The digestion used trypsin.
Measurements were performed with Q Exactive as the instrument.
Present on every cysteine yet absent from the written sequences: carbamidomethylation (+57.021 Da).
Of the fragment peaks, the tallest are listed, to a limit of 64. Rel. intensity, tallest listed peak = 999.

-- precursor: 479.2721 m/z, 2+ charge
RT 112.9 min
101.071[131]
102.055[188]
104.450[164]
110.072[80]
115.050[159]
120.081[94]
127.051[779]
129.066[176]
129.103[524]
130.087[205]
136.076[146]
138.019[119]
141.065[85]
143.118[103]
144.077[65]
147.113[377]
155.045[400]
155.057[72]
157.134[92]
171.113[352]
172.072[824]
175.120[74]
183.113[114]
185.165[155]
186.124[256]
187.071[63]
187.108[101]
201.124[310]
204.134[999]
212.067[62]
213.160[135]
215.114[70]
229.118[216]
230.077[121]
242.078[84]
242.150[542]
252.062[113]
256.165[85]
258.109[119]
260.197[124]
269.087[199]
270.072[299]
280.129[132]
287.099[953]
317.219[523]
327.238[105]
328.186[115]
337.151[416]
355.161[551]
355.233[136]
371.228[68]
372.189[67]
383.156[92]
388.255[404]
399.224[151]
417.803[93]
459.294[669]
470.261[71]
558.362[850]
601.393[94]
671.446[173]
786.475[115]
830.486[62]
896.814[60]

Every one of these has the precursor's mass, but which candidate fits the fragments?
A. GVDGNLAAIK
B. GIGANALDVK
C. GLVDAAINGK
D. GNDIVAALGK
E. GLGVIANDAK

The answer is GNDIVAALGK, option D. b and y ions matched to peaks: 2 for A, 2 for B, 3 for C, 10 for D and 2 for E.

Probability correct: 0.99
Peak annotations: y1-H2O+ = 129.103; y1-NH3+ = 130.087; internal VA-CO = 143.118; a2+ = 144.077; y1+ = 147.113; b2-NH3+ = 155.045; internal VA = 171.113; b2+ = 172.072; internal IV-CO = 185.165; y2-H2O+ = 186.124; y2-NH3+ = 187.108; internal DI-CO = 201.124; y2+ = 204.134; internal IV = 213.160; internal DI = 229.118; internal ND = 230.077; internal VAA = 242.150; internal AAL = 256.165; b3-H2O+ = 269.087; b3-NH3+ = 270.072; b3+ = 287.099; y3+ = 317.219; internal DIV = 328.186; internal IVAA = 355.233; y4-NH3+ = 371.228; b4-NH3+ = 383.156; y4+ = 388.255; internal DIVA = 399.224; y5+ = 459.294; y6+ = 558.362; y7+ = 671.446; y8+ = 786.475